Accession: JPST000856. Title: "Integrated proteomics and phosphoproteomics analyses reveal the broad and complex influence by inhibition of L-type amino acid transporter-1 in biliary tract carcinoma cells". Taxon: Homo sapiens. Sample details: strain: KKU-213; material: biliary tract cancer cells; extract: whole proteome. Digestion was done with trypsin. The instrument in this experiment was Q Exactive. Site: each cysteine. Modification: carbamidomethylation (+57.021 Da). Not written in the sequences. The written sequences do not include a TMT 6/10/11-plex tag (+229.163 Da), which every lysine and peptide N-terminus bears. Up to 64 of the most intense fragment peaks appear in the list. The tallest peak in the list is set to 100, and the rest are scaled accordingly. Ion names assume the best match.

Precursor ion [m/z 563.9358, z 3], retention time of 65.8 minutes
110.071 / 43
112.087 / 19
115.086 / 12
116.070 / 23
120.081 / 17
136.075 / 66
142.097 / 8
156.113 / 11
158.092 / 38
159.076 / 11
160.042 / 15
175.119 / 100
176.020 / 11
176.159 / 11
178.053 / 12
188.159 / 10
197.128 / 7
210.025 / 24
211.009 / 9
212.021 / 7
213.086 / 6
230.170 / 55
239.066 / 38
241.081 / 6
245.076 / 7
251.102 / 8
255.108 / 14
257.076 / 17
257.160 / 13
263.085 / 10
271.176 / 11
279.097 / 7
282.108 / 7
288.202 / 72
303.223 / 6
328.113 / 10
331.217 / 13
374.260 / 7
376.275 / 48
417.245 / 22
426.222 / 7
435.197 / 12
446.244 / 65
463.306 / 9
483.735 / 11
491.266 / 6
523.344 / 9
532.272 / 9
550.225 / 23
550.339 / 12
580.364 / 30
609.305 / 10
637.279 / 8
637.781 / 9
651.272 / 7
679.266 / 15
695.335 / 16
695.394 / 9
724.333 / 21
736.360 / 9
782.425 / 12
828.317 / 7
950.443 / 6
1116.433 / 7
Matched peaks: 175.119 is y1 +R; 288.202 is y2 +I; 417.245 is y3 +E; 532.272 is y4 +D; 695.335 is y5 +Y; 426.222 is y6++ +R; 483.735 is y7++ +D; 331.217 is b1 +T; 446.244 is b2 +N[Deamidated]; 609.305 is b3 +Y; 724.333 is b4 +N[Deamidated]; 637.279 is b8++; 158.092 is y1-NH3; 271.176 is y2-NH3; 303.223 is a1; 245.076 is internal DE; 251.102 is internal N[Deamidated]Y-CO; 279.097 is internal N[Deamidated]Y; 435.197 is internal DRY; 550.225 is internal YN[Deamidated]DR; 112.087 is imm. R-NH3; 136.075 is imm. Y; 230.170 is cleaved tag; 637.781 is b8++ iso1
Sequence: TN[Deamidated]YN[Deamidated]DRYDEIR
Posterior probability: 99%
Modifications: deamidation on N2 and deamidation on N4 | Molecular formula: C69[13C]4H109N18[15N]O27 | Error: +0.6 ppm | Cleavages seen: 10 of 10 | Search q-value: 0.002 | Source protein: Large ribosomal subunit protein eL8 (RPL7A, P62424) | Position in protein: 224-234 | Residues the ladder does not order: none